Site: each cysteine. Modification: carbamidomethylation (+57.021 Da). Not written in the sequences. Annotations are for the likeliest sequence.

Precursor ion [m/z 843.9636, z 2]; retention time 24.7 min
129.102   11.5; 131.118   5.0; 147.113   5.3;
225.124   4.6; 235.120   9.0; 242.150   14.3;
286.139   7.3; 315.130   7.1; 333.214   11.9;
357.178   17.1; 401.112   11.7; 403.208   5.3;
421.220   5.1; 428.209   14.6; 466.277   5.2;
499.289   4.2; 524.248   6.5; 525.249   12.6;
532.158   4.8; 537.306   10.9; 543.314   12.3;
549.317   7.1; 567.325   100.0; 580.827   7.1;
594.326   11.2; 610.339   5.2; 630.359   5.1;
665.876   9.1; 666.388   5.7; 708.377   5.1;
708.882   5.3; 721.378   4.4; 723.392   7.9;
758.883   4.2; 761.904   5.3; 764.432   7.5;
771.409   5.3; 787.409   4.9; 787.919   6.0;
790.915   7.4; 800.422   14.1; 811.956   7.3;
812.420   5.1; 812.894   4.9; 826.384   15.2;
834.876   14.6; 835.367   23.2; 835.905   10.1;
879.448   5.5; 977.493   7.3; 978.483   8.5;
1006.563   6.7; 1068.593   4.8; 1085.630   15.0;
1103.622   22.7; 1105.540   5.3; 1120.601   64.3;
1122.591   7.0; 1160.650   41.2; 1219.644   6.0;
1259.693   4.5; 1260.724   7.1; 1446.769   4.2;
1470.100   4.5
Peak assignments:
147.113,y1
333.214,y3
567.325,y5
1006.563,y9
1103.622,y10
1160.650,y11
580.827,y11²⁺
1259.693,y12
630.359,y12²⁺
665.876,y13²⁺
723.392,y14²⁺
787.409,y15²⁺
242.150,b2
357.178,b3
428.209,b4
1120.601,b11
721.378,b14²⁺
129.102,y1-H2O
549.317,y5-H2O
543.314,y10-H2O²⁺
225.124,b2-NH3
761.904,b15-H2O²⁺
235.120,internal-PH
286.139,internal-DAV
315.130,internal-QDA
421.220,internal-PHSV
537.306,internal-PPKVD
Peptide call: LQDAVGPPKVDPHSVK
Est. probability: 99%
Modified residues: none
Precursor mass error: +1.5 ppm
Intensity explained: 59%
Measured neutral mass: 1685.913 Da

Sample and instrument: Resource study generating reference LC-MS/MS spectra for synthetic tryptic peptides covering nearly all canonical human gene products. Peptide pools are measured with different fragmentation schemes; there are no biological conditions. The fragmentation method was HCD. Sample: chemically synthesised peptides.